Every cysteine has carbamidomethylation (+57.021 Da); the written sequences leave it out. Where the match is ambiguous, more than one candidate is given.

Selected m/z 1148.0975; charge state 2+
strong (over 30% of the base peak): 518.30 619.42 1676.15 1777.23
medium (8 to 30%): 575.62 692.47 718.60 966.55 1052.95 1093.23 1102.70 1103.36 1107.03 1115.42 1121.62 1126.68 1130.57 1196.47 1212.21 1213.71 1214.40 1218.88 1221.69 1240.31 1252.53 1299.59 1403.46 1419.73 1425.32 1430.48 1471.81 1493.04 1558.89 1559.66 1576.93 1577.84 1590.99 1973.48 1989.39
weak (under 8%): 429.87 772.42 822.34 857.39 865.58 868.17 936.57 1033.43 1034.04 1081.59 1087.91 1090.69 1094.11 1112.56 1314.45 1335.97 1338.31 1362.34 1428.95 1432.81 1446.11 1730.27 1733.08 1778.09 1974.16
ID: (+27.99)-DVPIILSGLDYDTFVTPVFR
Certainty: 0.35
Measured neutral mass: 2294.180 Da
Identified fragments:
  518.30 y4
  619.42 y5
  718.60 y6
  865.58 y7
  936.57 b9
  966.55 y8
  1033.43 b10-H2O
  1081.59 y9
  1196.47 b11-H2O
  1214.40 b11
  1430.48 b13
  1559.66 b14-H2O
  1974.16 b18

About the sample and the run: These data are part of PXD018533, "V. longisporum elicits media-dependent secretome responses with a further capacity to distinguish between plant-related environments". Source species: Verticillium longisporum. Supernatant proteins precipitated with TCA/acetone, separated by 12% SDS-PAGE, lanes cut into ten slices, in-gel trypsin digestion; C18 PepMap nano-LC with LTQ Velos Pro MS/MS; Proteome Discoverer Sequest/Mascot search, spectral counting. The sample: strain: Vl43; material: culture supernatant (exoproteome); medium: simulated xylem medium; time: 4 days in test medium after 4 days pre-culture. Proteolysis was carried out with trypsin. Setup: LTQ Orbitrap Velos, CID. Fragment m/z values are accurate only to about 0.5.